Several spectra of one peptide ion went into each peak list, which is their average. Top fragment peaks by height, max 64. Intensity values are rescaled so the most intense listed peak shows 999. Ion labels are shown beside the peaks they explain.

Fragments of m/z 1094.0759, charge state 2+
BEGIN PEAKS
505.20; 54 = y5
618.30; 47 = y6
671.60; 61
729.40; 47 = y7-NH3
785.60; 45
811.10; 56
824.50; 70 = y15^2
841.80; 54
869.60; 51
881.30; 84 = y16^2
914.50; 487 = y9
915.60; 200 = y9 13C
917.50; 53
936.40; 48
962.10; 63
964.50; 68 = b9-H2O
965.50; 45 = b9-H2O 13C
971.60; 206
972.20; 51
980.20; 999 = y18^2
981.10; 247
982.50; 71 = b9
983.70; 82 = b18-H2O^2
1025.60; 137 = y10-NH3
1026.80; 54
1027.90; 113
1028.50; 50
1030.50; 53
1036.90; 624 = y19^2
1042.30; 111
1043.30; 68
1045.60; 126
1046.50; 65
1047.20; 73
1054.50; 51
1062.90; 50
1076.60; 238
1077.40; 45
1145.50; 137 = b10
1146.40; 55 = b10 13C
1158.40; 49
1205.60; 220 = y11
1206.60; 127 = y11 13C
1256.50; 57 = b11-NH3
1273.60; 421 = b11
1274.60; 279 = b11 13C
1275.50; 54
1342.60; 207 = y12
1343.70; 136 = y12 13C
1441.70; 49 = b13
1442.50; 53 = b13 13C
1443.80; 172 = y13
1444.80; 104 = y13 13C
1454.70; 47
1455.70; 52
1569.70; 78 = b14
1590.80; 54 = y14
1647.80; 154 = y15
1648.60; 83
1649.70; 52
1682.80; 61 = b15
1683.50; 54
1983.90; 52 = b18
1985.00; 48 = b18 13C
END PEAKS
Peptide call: DIPTLGFTHYQPAQLTTVGK (99%)
Share of listed intensity explained: 69% | Bonds covered: 14 of 19 | Species: Schizosaccharomyces pombe

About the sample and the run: Species: Schizosaccharomyces pombe. Ions fragmented via CID. The fragment scans are low resolution (about ±0.5 m/z).